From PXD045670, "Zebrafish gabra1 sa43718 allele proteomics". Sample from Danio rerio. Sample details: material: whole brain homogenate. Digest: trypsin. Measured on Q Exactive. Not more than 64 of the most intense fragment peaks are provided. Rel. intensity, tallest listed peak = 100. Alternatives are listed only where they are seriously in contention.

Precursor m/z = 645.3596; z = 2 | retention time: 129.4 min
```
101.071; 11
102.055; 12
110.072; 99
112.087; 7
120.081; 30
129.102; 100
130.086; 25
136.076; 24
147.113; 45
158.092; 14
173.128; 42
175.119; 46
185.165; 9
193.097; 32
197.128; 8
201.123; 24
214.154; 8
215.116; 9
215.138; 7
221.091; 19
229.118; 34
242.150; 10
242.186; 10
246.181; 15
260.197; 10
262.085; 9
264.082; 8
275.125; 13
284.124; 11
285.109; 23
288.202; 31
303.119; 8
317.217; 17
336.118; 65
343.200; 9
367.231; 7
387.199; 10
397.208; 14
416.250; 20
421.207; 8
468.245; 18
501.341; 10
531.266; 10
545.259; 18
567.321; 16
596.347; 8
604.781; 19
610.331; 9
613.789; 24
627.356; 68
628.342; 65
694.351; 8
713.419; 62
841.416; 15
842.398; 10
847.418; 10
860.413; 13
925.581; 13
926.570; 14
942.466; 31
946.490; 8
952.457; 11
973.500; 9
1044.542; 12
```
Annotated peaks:
147.113 → y(1)
246.181 → y(2)
317.217 → y(3)
501.341 → y(5)
713.419 → y(7)
221.091 → b(2)
336.118 → b(3)
860.413 → b(8)
973.500 → b(9)
1044.542 → b(10)
129.102 → y(1)-H2O
130.086 → y(1)-NH3
842.398 → b(8)-H2O
193.097 → a(2)
284.124 → PDA internal
397.208 → PDAI internal
468.245 → PDAIA internal
136.076 → Y immonium
Assignment: GYDLKPDAIAVK (high)
Modifications: none | Elemental formula: C59H96N14O18 | Theoretical neutral mass: 1288.7027 Da | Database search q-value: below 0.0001 | Protein: Nebulin isoform X1 (neb, A0AC58GGB3)